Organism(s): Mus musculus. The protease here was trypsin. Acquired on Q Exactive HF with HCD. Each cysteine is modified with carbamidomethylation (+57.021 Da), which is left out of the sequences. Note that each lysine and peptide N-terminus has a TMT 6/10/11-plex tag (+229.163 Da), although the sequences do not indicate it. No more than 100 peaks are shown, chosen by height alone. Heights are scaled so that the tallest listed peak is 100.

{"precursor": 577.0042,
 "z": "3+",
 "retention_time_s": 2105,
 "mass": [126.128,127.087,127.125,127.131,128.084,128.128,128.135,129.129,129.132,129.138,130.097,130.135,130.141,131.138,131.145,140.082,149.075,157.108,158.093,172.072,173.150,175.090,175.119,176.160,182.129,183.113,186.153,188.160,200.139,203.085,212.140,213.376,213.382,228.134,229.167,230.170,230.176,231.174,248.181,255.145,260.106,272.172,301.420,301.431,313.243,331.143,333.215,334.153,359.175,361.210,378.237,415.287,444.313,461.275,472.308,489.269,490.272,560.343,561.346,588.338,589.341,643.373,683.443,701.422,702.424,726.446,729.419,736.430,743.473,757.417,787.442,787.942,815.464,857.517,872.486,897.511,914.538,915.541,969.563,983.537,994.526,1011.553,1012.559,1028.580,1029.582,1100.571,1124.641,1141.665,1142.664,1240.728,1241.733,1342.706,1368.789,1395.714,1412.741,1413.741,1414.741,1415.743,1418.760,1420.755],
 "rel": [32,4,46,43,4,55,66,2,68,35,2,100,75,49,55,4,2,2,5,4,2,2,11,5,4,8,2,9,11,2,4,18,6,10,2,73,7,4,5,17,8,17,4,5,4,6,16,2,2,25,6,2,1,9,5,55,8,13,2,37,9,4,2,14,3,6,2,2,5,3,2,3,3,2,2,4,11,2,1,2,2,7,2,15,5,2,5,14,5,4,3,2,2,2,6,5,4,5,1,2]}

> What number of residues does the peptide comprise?
It contains 12 residues.

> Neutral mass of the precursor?
It comes to 1727.991 Da, via (m/z − 1.00728) × 3.

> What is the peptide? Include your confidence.
MQVLNGNGGKPR 99%

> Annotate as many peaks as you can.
{"175.119": "y1", "272.172": "y2", "743.473": "y5", "857.517": "y6", "914.538": "y7", "1028.580": "y8", "1141.665": "y9", "1240.728": "y10", "1368.789": "y11", "361.210": "b1", "489.269": "b2", "588.338": "b3", "701.422": "b4", "815.464": "b5", "872.486": "b6", "1100.571": "b9", "729.419": "b10(2+)", "157.108": "y1-H2O", "158.093": "y1-NH3", "255.145": "y2-NH3", "726.446": "y5-NH3", "897.511": "y7-NH3", "1011.553": "y8-NH3", "1124.641": "y9-NH3", "333.215": "a1", "461.275": "a2", "560.343": "a3", "172.072": "internal NG", "200.139": "internal QV-CO", "228.134": "internal QV", "415.287": "internal GK", "472.308": "internal GGK", "230.170": "tag ion", "126.128": "tag reporter", "127.125": "tag reporter", "127.131": "tag reporter", "128.128": "tag reporter", "128.135": "tag reporter", "129.129": "tag reporter", "129.132": "tag reporter", "129.138": "tag reporter", "130.135": "tag reporter", "130.141": "tag reporter", "131.138": "tag reporter", "131.145": "tag reporter", "231.174": "tag ion+i", "490.272": "b2+i", "561.346": "a3+i", "589.341": "b3+i", "702.424": "b4+i", "915.541": "y7+i", "1012.559": "y8-NH3+i", "1029.582": "y8+i", "1142.664": "y9+i", "1241.733": "y10+i"}

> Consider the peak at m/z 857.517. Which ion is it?
m/z 857.517 corresponds to y6, i.e. the last 6 residues (NGGKPR), charge 1+.

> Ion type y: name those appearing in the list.
y1, y2, y5, y6, y7, y8, y9, y10 and y11.

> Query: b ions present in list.
b1, b2, b3, b4, b5, b6, b9 and b10.